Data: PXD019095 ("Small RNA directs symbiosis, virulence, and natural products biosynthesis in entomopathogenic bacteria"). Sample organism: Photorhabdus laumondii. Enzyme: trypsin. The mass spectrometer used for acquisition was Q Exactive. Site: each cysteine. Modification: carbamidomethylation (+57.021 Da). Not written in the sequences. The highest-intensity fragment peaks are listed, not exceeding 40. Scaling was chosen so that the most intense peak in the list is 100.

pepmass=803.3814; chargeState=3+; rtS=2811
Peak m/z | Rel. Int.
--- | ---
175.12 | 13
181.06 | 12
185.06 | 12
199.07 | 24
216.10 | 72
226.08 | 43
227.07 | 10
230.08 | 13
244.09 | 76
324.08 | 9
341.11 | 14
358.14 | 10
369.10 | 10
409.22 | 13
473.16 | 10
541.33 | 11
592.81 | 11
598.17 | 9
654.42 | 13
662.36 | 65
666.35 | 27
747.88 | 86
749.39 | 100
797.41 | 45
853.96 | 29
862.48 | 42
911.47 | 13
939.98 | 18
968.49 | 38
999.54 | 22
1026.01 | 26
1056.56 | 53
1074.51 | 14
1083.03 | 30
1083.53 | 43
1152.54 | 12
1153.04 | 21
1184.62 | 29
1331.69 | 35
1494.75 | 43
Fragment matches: 175.12: y1 | 216.10: a2 | 226.08: b2-H2O | 227.07: b2-NH3 | 230.08: int(ND) | 244.09: b2 | 341.11: b3-NH3 | 358.14: b3 | 409.22: y3 | 473.16: b4 | 592.81: y11²⁺ | 662.36: y6 | 666.35: y12²⁺ | 747.88: y13²⁺ | 749.39: y7 | 797.41: y14²⁺ | 853.96: y15²⁺ | 862.48: y8 | 911.47: y16²⁺ | 939.98: y17²⁺ | 968.49: y18²⁺ | 999.54: y9 | 1026.01: y19²⁺ | 1056.56: y10 | 1074.51: y20-NH3²⁺ | 1083.03: y20²⁺ | 1083.53: y20²⁺ isotope | 1184.62: y11 | 1331.69: y12 | 1494.75: y13
Ranking: {"NENDGGDLVYFQGHISPGVYAR": "99%"}
Mods: none; Protein: Pyruvate dehydrogenase E1 component (aceE, A0A6L9JKQ6); Protein positions: 130-151; Order not fixed by the main ion series: N1-E2, P17-V19, Y20-A21